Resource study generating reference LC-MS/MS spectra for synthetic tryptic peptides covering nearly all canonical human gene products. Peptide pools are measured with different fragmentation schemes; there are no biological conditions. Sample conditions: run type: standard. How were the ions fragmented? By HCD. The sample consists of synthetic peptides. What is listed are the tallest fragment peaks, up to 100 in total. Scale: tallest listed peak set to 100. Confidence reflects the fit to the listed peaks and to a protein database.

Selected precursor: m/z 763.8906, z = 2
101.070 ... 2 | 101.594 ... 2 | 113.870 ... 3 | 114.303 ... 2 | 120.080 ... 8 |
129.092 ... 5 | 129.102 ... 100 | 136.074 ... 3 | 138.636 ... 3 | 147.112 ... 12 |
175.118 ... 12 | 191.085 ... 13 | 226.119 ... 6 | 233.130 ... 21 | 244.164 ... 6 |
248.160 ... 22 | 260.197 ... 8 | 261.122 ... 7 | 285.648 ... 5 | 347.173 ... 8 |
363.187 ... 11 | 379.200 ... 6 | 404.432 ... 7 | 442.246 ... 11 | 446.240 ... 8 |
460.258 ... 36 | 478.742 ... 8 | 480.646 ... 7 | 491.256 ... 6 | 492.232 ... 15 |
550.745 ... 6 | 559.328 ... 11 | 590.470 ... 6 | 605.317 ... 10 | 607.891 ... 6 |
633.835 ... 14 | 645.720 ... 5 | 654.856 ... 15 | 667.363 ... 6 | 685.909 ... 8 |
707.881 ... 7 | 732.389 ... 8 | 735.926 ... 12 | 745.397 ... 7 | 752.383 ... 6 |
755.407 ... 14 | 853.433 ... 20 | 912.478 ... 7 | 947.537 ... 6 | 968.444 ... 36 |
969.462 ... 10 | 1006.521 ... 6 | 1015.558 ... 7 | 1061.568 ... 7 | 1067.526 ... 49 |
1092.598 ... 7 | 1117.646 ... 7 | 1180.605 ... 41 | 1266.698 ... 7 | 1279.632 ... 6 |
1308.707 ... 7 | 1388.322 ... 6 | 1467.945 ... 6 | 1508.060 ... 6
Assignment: SMKLVDTFLEDTK (high, 99%)
Elemental formula: C67H111N15O23S; Bond coverage: 11 of 12; Neutral mass: 1525.767 Da
Fragment annotation: 147.112 = y1, 248.160 = y2, 363.187 = y3, 492.232 = y4, 605.317 = y5, 752.383 = y6, 853.433 = y7, 968.444 = y8, 1067.526 = y9, 1180.605 = y10, 1308.707 = y11, 654.856 = y11^2, 347.173 = b3, 460.258 = b4, 559.328 = b5, 1279.632 = b11, 129.102 = y1-18, 442.246 = b4-18, 379.200 = b7-18^2, 191.085 = a2, 120.080 = immonium F